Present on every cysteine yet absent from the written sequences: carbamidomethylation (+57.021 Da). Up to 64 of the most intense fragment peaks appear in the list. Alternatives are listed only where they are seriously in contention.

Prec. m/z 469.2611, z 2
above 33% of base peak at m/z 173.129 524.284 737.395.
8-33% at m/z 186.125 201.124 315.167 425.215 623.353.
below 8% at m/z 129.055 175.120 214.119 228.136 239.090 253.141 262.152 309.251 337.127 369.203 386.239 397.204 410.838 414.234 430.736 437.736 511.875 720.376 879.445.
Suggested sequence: SINVVYSR, firm
Molecular formula: C41H68N12O13; Explained intensity: 95%
Fragment annotation:
175.120	y1
262.152	y2
425.215	y3
524.284	y4
623.353	y5
737.395	y6
369.203	y6 2+
201.124	b2
315.167	b3
414.234	b4
720.376	y6-NH3
173.129	a2
386.239	a4
186.125	internal-NV-CO
214.119	internal-NV
228.136	internal-IN

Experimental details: Species sampled: Homo sapiens. Fragment ions were generated by HCD.